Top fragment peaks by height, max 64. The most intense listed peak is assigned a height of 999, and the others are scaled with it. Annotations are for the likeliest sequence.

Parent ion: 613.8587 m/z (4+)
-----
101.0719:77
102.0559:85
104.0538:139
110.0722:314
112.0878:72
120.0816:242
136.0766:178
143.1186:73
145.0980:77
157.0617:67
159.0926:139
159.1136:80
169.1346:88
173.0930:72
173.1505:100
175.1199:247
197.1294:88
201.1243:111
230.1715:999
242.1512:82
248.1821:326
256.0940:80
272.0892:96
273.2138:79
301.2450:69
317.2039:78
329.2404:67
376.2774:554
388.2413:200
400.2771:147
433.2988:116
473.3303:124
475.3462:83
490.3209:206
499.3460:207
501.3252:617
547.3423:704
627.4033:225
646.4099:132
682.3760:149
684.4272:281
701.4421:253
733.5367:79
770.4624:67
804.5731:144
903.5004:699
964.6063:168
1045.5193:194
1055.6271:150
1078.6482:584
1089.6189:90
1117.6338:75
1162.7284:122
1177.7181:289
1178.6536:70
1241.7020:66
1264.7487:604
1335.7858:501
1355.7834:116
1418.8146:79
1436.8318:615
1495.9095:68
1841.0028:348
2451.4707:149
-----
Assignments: 376.2774 y(1), 733.5367 y(2), 804.5731 y(3), 964.6063 y(4), 1078.6482 y(5), 1177.7181 y(6), 1264.7487 y(7), 1335.7858 y(8), 1436.8318 y(9), 317.2039 b(1), 388.2413 b(2), 501.3252 b(3), 701.4421 b(5), 903.5004 b(7), 1117.6338 b(9), 1418.8146 y(9)-18, 770.4624 b(6)-18, 473.3303 a(3), 145.0980 internal-TA-28, 173.0930 internal-TA, 201.1243 internal-LS, 230.1715 cleaved tag
Candidate sequences:
1) (+229.16)-SALLSSDITASVNC(+57.02)AK(+229.16)K(+229.16): 0.99
Formula: C97[13C]12H189N24[15N]3O33S; Calculated monoisotopic mass: 2451.3975 Da; Matched intensity: 52%; Backbone bonds with an ion: 14 of 16; Protein match: Lysozyme C (LYZ, P00698); Specificity: one end was not made by the enzyme; Residues the ladder does not order: L4-S5, S6-D7

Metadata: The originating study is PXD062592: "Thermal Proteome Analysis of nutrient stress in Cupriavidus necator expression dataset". The biological source of the sample is Cupriavidus necator H16. Sample details: strain: H16; material: cells. Proteins were digested with trypsin. Mass spectrometer used: Q Exactive. Fragments with a clear isotope pattern were recalculated as singly charged ions.